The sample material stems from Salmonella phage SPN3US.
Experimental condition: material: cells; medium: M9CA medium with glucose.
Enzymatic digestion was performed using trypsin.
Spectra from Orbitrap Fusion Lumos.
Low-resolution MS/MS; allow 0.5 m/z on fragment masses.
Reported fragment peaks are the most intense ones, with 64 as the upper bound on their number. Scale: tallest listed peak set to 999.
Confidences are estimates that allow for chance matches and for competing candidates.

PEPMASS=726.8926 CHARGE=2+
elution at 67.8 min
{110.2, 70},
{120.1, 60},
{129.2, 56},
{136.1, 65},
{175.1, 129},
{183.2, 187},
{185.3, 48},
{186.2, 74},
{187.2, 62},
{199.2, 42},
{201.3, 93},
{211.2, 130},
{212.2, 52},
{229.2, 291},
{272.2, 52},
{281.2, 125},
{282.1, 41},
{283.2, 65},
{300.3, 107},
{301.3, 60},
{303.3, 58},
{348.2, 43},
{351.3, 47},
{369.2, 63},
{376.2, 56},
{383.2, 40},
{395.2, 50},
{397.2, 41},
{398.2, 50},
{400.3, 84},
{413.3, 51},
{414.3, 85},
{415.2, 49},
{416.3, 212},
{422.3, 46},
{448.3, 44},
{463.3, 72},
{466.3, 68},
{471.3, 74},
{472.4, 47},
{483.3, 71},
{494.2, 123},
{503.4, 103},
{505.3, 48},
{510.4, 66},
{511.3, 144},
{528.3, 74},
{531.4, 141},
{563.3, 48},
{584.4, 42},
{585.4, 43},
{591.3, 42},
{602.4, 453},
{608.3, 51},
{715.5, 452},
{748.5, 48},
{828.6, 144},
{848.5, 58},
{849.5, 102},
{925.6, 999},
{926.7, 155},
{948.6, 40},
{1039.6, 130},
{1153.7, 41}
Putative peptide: LDANNPIIADLQR
Probability: 99%
Modified residues: none
Calculated mass: 1451.7732 Da
Cleavages seen: 11 of 12
Protein: Putative virion structural protein 1 (SPN3US_0045, G5DED8)
Organism: Salmonella phage
Observed mass: 1451.771 Da
Labelled peaks: 175.1 y1; 201.3 a2; 211.2 b2-H2O; 229.2 b2; 272.2 a3; 283.2 b3-NH3; 300.3 b3; 303.3 y2; 397.2 b4-NH3; 414.3 b4; 416.3 y3; 463.3 y8²⁺; 510.4 b5-H2O; 511.3 b5-NH3; 528.3 b5; 531.4 y4; 584.4 y5-H2O; 585.4 y5-NH3; 602.4 y5; 608.3 b6-NH3; 715.5 y6; 828.6 y7; 925.6 y8; 926.7 y8+i; 1039.6 y9; 1153.7 y10